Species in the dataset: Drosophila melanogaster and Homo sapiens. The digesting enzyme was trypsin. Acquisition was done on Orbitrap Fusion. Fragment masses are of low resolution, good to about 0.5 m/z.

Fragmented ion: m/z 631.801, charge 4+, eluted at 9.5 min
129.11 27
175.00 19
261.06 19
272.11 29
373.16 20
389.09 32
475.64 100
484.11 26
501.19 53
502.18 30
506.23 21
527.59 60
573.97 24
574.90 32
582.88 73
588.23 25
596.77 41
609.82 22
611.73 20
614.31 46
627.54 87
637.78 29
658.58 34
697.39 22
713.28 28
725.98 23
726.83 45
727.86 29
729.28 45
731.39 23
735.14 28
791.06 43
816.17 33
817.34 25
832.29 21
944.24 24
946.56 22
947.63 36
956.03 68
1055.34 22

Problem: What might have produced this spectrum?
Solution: SSNHNQIHHHPYQQSDLQTPR (secure)

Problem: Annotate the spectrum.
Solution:
272.11: y2
373.16: y3
501.19: y4
614.31: y5
729.28: y6
816.17: y7
735.14: y12^2
1055.34: b9
596.77: b10^2
726.83: b12^2
791.06: b13^2
527.59: b13^3
956.03: b16^2
637.78: b16^3
261.06: a3
175.00: y1 or b2
588.23: b10-17^2 or b10-18^2
627.54: prec-18^4

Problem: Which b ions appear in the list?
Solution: b9, b10, b12, b13 and b16.

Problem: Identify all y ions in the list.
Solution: y2, y3, y4, y5, y6, y7 and y12.